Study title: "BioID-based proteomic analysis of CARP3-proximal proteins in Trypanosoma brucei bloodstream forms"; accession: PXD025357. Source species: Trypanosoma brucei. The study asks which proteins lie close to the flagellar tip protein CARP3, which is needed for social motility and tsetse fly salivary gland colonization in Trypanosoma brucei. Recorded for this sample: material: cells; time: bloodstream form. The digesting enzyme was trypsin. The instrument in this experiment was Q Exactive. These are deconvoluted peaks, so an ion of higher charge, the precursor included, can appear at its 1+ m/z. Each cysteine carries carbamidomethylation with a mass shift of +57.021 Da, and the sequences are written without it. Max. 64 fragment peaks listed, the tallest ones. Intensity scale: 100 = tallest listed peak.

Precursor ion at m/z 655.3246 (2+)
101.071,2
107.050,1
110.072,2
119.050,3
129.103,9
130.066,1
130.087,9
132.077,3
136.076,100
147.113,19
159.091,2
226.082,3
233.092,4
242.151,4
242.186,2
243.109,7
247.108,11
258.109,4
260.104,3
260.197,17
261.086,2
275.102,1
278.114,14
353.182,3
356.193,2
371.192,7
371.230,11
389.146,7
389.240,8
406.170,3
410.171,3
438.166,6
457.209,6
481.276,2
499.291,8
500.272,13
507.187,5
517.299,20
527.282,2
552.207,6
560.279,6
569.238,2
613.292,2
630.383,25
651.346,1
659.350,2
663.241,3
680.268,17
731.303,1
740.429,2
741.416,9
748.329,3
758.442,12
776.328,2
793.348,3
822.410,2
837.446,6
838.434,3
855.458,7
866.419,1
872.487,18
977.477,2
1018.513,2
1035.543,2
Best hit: [Gln->pyro-Glu]-QYYNQIQELK
Estimated probability: 99%
Runners-up: none found
Modifications: cyclisation to pyroglutamate on the N-terminus | Protein: Kinesin-like protein (Tb10.61.1750, Q388B7) | Residues: 478-487 | Taxon: Trypanosoma brucei | Order taken from the database: Q1-Y2
Annotated peaks:
101.071,2 [imm(Q)]
107.050,1 [?]
110.072,2 [?]
119.050,3 [?]
129.103,9 [y1-H2O]
130.066,1 [?]
130.087,9 [y1-NH3]
132.077,3 [?]
136.076,100 [imm(Y)]
147.113,19 [y1]
159.091,2 [?]
226.082,3 [?]
233.092,4 [?]
242.151,4 [internal QI]
242.186,2 [y2-H2O]
243.109,7 [internal NQ]
247.108,11 [a2]
258.109,4 [internal QE]
260.104,3 [?]
260.197,17 [y2]
261.086,2 [?]
275.102,1 [b2]
278.114,14 [internal YN]
353.182,3 [internal IQE-H2O]
356.193,2 [internal NQI]
371.192,7 [internal IQE]
371.230,11 [y3-H2O]
389.146,7 [?]
389.240,8 [y3]
406.170,3 [internal YNQ]
410.171,3 [a3]
438.166,6 [b3]
457.209,6 [?]
481.276,2 [?]
499.291,8 [y4-H2O]
500.272,13 [y4-NH3]
507.187,5 [?]
517.299,20 [y4]
527.282,2 [?]
552.207,6 [b4]
560.279,6 [?]
569.238,2 [internal YYNQ]
613.292,2 [?]
630.383,25 [y5]
651.346,1 [?]
659.350,2 [?]
663.241,3 [b5-NH3]
680.268,17 [b5]
731.303,1 [?]
740.429,2 [y6-H2O]
741.416,9 [y6-NH3]
748.329,3 [?]
758.442,12 [y6]
776.328,2 [b6-NH3]
793.348,3 [b6]
822.410,2 [?]
837.446,6 [?]
838.434,3 [?]
855.458,7 [y7-NH3]
866.419,1 [?]
872.487,18 [y7]
977.477,2 [?]
1018.513,2 [y8-NH3]
1035.543,2 [y8]